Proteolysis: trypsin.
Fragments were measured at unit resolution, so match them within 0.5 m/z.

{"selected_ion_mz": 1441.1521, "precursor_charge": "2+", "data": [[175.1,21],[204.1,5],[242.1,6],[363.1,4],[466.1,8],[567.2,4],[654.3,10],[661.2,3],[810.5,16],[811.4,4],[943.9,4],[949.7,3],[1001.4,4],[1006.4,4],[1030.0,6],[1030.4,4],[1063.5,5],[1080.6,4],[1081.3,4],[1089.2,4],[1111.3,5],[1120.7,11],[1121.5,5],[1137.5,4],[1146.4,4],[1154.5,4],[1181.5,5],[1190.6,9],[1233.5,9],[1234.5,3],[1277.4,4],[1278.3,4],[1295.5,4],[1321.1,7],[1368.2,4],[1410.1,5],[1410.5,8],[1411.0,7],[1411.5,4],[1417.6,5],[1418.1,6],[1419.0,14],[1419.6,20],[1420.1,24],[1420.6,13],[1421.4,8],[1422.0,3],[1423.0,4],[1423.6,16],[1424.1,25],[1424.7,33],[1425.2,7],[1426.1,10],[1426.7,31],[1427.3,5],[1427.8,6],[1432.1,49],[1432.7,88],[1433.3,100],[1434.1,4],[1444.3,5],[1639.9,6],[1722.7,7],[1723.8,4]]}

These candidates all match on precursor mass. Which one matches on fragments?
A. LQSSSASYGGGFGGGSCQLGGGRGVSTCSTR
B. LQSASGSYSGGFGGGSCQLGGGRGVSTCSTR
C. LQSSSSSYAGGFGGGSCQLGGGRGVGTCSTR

A: LQSSSASYGGGFGGGSCQLGGGRGVSTCSTR.

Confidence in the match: almost certain
Ions assigned:
175.1 y1
242.1 b2
363.1 y3
466.1 y4
567.2 y5
654.3 y6
661.2 b7
810.5 y8
811.4 y8 isotope
943.9 y20^2
1006.4 y10-NH3
1063.5 y11-NH3
1080.6 y11
1120.7 y12-NH3
1121.5 y12-NH3 isotope
1137.5 y12
1154.5 y25^2
1181.5 b13-H2O
1233.5 y27^2 or y13-NH3
1295.5 b15-H2O
1432.1 prec-H2O^2
1722.7 y19-NH3
1723.8 y19-NH3 isotope